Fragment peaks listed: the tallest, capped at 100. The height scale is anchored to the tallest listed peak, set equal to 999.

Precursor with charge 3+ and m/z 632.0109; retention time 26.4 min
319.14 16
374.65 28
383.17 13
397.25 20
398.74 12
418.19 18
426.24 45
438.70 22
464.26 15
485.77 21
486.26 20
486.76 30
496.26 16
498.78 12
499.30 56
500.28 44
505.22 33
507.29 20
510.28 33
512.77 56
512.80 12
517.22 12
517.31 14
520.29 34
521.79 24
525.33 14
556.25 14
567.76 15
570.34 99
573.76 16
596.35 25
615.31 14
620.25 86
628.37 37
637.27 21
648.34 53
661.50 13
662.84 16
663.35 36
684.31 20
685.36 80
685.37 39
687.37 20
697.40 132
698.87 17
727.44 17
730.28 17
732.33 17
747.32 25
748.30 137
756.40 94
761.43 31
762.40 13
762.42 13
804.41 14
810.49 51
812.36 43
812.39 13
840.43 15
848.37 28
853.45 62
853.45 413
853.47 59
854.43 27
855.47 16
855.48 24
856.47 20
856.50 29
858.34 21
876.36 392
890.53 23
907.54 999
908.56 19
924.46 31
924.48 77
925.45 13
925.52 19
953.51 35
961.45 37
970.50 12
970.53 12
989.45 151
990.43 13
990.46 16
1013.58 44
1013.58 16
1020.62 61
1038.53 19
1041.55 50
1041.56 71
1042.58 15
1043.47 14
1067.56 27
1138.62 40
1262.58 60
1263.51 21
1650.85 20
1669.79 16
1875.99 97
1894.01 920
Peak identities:
ion	m/z
prec	1894.01
y5	570.34
y7	756.40
y6	685.36
y9	924.48
b9	1041.56
y8	853.45
b9-NH3 2+	512.77
y4	499.30
b4	500.28
b10	1138.62
b5	628.37
b8-NH3	953.51
b7	856.50
b8 2+	485.77
y10	1038.53
b6	727.44
b12 2+	662.84
y15-NH3 2+	804.41
y14 2+	762.40
b8	970.53
Assignment: IRTEKVENAPADAPNIR, 99%
Modified residues: none
Monoisotopic mass: 1893.0068 Da
Explained intensity: 31%
Cleavages seen: 11 of 16
Taxon: Chryseobacterium nematophagum
Observed mass: 1893.011 Da

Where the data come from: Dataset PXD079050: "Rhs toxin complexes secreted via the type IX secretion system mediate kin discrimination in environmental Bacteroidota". The specimen is from Chryseobacterium nematophagum. Recorded for this sample: material: culture supernatant (secreted proteins); genotype: wild type; time: overnight culture; extract: TCA precipitation. The peptides come from proteins digested with trypsin. Acquisition was done on timsTOF HT.